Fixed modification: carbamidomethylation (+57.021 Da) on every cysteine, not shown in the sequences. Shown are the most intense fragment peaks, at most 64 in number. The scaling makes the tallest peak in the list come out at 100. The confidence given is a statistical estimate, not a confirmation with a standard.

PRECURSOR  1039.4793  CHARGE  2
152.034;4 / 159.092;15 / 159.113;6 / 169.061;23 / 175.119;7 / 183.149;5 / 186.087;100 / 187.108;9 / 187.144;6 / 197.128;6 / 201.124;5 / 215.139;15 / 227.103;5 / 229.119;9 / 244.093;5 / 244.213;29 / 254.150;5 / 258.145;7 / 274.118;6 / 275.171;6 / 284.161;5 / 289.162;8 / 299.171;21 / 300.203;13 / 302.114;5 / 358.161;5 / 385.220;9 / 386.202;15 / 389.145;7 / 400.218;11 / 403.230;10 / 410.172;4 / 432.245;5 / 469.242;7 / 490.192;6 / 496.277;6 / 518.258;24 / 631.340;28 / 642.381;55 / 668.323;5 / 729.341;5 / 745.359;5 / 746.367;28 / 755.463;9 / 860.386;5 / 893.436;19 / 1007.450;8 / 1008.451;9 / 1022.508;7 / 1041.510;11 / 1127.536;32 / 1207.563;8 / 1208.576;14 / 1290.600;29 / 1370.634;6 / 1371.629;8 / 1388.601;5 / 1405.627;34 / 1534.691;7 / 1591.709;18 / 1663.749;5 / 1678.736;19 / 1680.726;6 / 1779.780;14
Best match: GQLTSWDYSFFDLDQQK
Probability: 0.99
Mods: none; Monoisotopic mass: 2076.9429 Da; Precursor mass error: +0.6 ppm; Bond coverage: 13 of 16; Protein: Glycoprotein FP21, putative (EHI_065310, B1N401); Protein's organism: Entamoeba histolytica; Observed mass: 2076.944 Da
Matched peaks: 159.092: Imm-W, 169.061: b2-17, 186.087: b2, 187.144: int. LT-28, 197.128: int. LT-18, 201.124: int. DL-28, 215.139: int. LT, 229.119: int. DL, 244.093: int. DQ, 258.145: y2-17, 274.118: int. SW, 275.171: y2, 299.171: b3, 302.114: int. WD, 385.220: y3-18, 386.202: y3-17, 389.145: int. SWD, 400.218: b4, 403.230: y3, 410.172: int. FFD, 469.242: b5-18, 490.192: int. TSWD, 518.258: y4, 631.340: y5, 729.341: y6-17, 746.367: y6, 893.436: y7, 1127.536: y9, 1290.600: y10, 1388.601: y11-17, 1405.627: y11, 1591.709: y12, 1678.736: y13, 1779.780: y14

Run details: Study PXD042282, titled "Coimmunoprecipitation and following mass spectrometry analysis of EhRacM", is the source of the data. The biological source of the sample is Entamoeba histolytica HM-1:IMSS. Recorded for this sample: strain: HM-1:IMSS; material: trophozoites; genotype: empty vector (pEhEx-HA mock); treatment: DSP crosslinking; medium: BIS medium; extract: anti-HA co-immunoprecipitation eluate. Digestion: trypsin. Instrument: Orbitrap Fusion Lumos.